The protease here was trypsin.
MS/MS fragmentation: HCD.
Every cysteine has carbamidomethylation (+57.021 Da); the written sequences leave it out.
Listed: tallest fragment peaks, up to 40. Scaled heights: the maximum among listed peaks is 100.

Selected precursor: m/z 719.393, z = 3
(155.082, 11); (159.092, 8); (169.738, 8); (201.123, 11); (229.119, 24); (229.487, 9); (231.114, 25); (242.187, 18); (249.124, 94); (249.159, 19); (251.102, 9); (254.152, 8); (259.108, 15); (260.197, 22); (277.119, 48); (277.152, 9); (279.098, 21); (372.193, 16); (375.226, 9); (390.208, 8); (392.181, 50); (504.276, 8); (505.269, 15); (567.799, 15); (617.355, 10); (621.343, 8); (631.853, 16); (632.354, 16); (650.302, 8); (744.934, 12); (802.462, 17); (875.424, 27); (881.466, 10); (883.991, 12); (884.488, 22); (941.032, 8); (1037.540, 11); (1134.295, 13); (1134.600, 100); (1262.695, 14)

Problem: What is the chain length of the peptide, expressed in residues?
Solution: Its length is 18 residues.

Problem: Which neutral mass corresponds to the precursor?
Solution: The value is 2155.157 Da, the product of (m/z − 1.00728) and 3.

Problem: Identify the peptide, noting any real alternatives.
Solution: EFLYDLIKPGVYTIEDLK - high

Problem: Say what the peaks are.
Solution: 155.082 int. PG, 201.123 int. DL-CO, 229.119 int. DL, 242.187 y2-H2O, 249.124 a2, 251.102 int. YD-CO, 254.152 int. PGV, 259.108 b2-H2O, 260.197 y2, 277.119 b2, 279.098 int. YD, 372.193 b3-H2O, 375.226 y3, 390.208 b3, 392.181 int. LYD, 504.276 y4, 505.269 int. LYDL, 567.799 y10++, 617.355 y5, 631.853 y11++, 632.354 y11++ M+1, 744.934 y13++, 802.462 y14++, 881.466 y7, 883.991 y15++, 884.488 y15++ M+1, 1037.540 y9, 1134.600 y10, 1262.695 y11